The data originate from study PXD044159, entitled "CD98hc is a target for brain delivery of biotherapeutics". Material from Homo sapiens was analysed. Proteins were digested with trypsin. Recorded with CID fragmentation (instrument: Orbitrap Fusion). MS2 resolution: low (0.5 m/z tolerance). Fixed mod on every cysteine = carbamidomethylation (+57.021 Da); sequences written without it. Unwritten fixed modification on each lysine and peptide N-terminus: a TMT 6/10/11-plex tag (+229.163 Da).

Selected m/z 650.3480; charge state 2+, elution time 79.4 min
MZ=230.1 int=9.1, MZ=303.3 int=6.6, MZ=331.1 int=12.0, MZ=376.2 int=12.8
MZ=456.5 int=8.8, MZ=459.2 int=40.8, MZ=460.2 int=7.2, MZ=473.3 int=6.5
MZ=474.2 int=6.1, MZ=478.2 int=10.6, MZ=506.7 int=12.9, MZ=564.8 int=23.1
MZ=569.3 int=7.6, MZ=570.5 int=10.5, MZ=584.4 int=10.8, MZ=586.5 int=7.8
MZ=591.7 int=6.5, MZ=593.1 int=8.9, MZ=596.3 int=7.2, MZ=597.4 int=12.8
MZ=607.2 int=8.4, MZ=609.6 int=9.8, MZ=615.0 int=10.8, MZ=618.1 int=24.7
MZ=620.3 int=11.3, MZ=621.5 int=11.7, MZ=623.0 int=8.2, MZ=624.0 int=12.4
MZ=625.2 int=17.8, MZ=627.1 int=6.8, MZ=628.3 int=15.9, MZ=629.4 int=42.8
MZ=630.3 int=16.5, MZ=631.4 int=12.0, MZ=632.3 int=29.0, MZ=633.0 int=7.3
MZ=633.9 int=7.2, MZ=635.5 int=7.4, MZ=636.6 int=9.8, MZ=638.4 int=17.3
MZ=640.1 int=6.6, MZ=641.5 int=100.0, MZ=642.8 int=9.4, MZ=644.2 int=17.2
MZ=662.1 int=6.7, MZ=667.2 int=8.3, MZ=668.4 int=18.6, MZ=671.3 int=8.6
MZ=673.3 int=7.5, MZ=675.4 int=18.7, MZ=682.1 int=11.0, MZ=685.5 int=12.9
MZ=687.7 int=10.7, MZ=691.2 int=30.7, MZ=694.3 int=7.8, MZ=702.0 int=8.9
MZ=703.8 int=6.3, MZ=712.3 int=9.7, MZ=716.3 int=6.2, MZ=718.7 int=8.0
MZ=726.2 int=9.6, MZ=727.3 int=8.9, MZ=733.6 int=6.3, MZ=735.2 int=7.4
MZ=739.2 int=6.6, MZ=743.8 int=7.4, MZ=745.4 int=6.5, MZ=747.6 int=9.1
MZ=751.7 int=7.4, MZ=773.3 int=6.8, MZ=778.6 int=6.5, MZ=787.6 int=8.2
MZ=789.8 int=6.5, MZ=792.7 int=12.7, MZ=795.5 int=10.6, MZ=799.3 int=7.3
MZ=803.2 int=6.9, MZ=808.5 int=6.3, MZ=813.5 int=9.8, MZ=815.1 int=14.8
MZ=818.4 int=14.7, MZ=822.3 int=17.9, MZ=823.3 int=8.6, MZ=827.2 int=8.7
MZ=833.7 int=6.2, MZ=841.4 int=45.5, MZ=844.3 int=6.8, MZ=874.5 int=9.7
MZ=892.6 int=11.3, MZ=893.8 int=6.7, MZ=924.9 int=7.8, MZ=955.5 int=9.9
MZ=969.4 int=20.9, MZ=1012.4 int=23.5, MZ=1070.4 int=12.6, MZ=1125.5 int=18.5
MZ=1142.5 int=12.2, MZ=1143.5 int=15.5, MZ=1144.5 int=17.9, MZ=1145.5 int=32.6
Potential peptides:
1. TFFSENGLR | almost certain, 99%
Elemental formula: C56[13C]4H91N14[15N]O17; Bonds covered: 8 of 8; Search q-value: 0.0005; Observed mass: 1298.681 Da
Ions assigned: [(230.1, "y4(2+)"), (303.3, "a1"), (331.1, "b1"), (459.2, "y4"), (478.2, "b2"), (597.4, "a3"), (625.2, "b3"), (641.5, "prec-H2O(2+)"), (675.4, "y6"), (694.3, "b4-H2O"), (712.3, "b4"), (822.3, "y7"), (841.4, "b5"), (955.5, "b6"), (969.4, "y8"), (1012.4, "b7"), (1125.5, "b8")]